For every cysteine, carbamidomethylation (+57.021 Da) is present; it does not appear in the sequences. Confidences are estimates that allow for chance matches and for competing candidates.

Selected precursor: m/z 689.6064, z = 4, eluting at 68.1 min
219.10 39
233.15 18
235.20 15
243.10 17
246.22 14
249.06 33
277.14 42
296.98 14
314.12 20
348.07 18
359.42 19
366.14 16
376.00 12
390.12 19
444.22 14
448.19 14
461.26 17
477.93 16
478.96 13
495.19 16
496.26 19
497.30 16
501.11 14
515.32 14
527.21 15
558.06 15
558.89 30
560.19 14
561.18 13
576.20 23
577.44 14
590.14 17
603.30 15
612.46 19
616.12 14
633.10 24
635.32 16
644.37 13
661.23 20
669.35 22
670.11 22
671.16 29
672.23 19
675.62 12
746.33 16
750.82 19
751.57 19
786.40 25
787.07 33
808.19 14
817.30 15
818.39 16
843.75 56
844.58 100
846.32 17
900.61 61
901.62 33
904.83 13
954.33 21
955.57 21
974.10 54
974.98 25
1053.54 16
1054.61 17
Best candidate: AFFEANQFLDAYNAVVHALHHLAR isolated at M+1 (moderate, 80%); AFFEADQFLDAYNAVVHALHHLAR (very weak, 10%)
More than one sequence is compatible with the scan.
Assigned peaks (best match):
m/z 900.61: y16++
m/z 843.75: y15++
m/z 974.10: y17++
m/z 219.10: b2
m/z 249.06: y4++
m/z 786.40: y14++
m/z 633.10: y5
m/z 669.35: y12++
m/z 954.33: y8
m/z 750.82: y13++
m/z 612.46: y11++
m/z 496.26: y4
m/z 348.07: b3-H2O
m/z 366.14: b3
m/z 1053.54: y9
m/z 495.19: b4
m/z 746.33: y6
m/z 817.30: y7
m/z 246.22: y2
m/z 501.11: y13+++
m/z 808.19: b7

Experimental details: Sample species: Bacillus subtilis subsp. subtilis NCIB 3610 = ATCC 6051 = DSM 10. Recorded for this sample: strain: NCIB 3610; material: pellicle biofilm cells; time: 32 h. Enzyme used for proteolysis: trypsin. Note that fragmentation was by HCD. Fragment m/z values are accurate only to about 0.5.